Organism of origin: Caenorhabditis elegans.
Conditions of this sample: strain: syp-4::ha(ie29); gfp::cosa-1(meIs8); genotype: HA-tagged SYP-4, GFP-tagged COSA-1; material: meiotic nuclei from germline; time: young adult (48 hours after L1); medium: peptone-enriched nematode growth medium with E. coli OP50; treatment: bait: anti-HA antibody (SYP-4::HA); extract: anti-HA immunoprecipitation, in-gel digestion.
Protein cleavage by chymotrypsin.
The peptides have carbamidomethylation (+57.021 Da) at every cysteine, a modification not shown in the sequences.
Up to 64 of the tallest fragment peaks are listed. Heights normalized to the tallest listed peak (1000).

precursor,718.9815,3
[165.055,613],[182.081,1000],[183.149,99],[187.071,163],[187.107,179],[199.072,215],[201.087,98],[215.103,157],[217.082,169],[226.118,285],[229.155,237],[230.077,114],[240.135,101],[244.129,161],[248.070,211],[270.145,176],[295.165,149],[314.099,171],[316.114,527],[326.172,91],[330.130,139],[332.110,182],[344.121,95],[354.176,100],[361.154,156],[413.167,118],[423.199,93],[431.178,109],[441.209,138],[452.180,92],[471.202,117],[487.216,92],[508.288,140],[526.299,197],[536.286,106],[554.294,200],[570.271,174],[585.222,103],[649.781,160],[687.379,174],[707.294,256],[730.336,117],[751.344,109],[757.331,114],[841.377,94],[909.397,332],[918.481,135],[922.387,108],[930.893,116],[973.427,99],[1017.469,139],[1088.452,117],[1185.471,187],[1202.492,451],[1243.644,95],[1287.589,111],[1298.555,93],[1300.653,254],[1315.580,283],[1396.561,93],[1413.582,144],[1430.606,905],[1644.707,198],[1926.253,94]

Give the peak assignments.
m/z 182.081: y1 +Y
m/z 295.165: y2 +L
m/z 244.129: b2 +DK
m/z 487.216: b4 +EN
m/z 730.336: b6 +DK
m/z 973.427: b8 +EN
m/z 1088.452: b9 +D
m/z 1202.492: b10 +N
m/z 1315.580: b11 +I
m/z 1430.606: b12 +D
m/z 1644.707: b14 +VD
m/z 930.893: b16++ +TD
m/z 226.118: b2-H2O
m/z 585.222: b5-NH3
m/z 841.377: b7-H2O
m/z 1185.471: b10-NH3
m/z 1298.555: b11-NH3
m/z 649.781: b11-NH3++
m/z 1413.582: b12-NH3
m/z 707.294: b12-NH3++
m/z 922.387: b16-NH3++
m/z 1287.589: a11
m/z 187.107: int DV-CO
m/z 199.072: int DT-H2O
m/z 215.103: int DV
m/z 217.082: int DT
m/z 230.077: int ND
m/z 314.099: int DTD-H2O
m/z 330.130: int DVD
m/z 332.110: int DTD
m/z 344.121: int NDN
m/z 431.178: int DVDT

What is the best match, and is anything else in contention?
DKENDKENDNIDVDTDLY [very high, 99%]

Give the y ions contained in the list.
y1 and y2.